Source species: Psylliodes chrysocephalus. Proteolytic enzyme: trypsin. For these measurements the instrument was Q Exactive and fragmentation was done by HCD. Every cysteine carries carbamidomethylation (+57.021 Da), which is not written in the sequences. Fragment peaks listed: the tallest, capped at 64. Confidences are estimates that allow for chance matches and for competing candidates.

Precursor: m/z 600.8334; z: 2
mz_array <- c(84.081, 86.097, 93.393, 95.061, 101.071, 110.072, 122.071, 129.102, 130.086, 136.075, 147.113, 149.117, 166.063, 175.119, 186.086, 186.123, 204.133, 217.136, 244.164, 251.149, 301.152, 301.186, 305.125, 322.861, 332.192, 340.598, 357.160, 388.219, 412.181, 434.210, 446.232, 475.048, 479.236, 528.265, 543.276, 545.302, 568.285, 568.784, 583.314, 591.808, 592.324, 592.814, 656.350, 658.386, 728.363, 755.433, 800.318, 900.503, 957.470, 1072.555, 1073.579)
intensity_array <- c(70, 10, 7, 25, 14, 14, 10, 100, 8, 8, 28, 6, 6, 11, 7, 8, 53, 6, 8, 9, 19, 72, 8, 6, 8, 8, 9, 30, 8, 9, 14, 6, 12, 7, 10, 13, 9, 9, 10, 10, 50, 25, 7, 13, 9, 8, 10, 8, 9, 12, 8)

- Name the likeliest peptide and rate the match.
  1. KGDEIIVNQGK (secure, 99%)

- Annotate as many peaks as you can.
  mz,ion
84.081,immonium K-NH3
86.097,immonium L/I
101.071,immonium Q
129.102,y1-H2O
130.086,y1-NH3
147.113,y1
186.123,b2
204.133,y2
301.152,b3
332.192,y3
412.181,b4-H2O
446.232,y4
528.265,y10-NH3++
543.276,b5
545.302,y5
592.324,parent-NH3++
656.350,b6
658.386,y6
755.433,b7
900.503,y8
1072.555,y10

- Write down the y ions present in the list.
  y1, y2, y3, y4, y5, y6, y8 and y10.

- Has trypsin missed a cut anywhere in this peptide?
  Missed cleavages: 1; C-terminal to K1.